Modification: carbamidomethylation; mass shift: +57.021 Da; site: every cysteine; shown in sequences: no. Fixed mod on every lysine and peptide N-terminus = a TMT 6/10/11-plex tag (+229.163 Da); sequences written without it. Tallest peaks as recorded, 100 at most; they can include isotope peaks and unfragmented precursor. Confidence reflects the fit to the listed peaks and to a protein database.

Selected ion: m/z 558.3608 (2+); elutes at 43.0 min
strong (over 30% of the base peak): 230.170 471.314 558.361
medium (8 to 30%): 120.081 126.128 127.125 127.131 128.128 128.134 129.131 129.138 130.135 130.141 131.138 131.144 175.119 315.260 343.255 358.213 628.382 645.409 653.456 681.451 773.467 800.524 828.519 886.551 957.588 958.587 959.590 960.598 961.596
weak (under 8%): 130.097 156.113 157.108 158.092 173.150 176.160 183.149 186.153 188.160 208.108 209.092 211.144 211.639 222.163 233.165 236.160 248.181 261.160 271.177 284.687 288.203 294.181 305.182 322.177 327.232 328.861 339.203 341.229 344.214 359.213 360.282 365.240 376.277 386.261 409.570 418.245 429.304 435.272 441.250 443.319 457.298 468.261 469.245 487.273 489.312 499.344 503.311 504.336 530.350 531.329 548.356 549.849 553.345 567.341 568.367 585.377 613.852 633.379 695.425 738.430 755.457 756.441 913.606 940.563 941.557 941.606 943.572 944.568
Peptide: LQPLFLR - 99%
Modified residues: only the fixed ones
Chemical formula: C51[13C]4H91N12[15N]O11
Calculated monoisotopic mass: 1114.7066 Da
Precursor mass error: +0.4 ppm
Backbone bonds with an ion: 6 of 6
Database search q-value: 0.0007
Protein match: Transmembrane protein 121B (Tmem121b, M0R697)
Organism: Rattus norvegicus
Observed mass: 1114.707 Da
Peak annotations: precursor++ = 558.361, b2 = 471.314, cleaved tag = 230.170, y1 = 175.119, b4 = 681.451, b1 = 343.255, y5 = 645.409, b5 = 828.519, reporter ion = 129.138, reporter ion = 130.135, reporter ion = 126.128, reporter ion = 128.134, immonium F = 120.081, reporter ion = 127.131, reporter ion = 131.138, reporter ion = 130.141, reporter ion = 127.125, reporter ion = 129.131, reporter ion = 131.144, reporter ion = 128.128, a1 = 315.260, y6 = 773.467, a4 = 653.456, a5 = 800.524, internal-PLF = 358.213, y5-NH3 = 628.382, internal-LF-CO = 233.165, y3-NH3 = 418.245, y2-NH3 = 271.177, y6-NH3 = 756.441, y1-NH3 = 158.092, internal-PL-CO = 183.149, a2 = 443.319, b3 = 568.367, internal-PL = 211.144, y2 = 288.203, internal-LF = 261.160, y3 = 435.272, internal-QPL = 339.203, b6 = 941.606, y4 = 548.356, precursor-NH3++ = 549.849, internal-PLF 13C = 359.213, a6 = 913.606, y1-H2O = 157.108, y4-NH3 = 531.329

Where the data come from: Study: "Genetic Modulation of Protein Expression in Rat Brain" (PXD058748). Species of origin: Rattus norvegicus. Recorded for this sample: material: whole brain. The enzyme used for digestion was trypsin. Fragmentation: HCD; instrument: Orbitrap Fusion.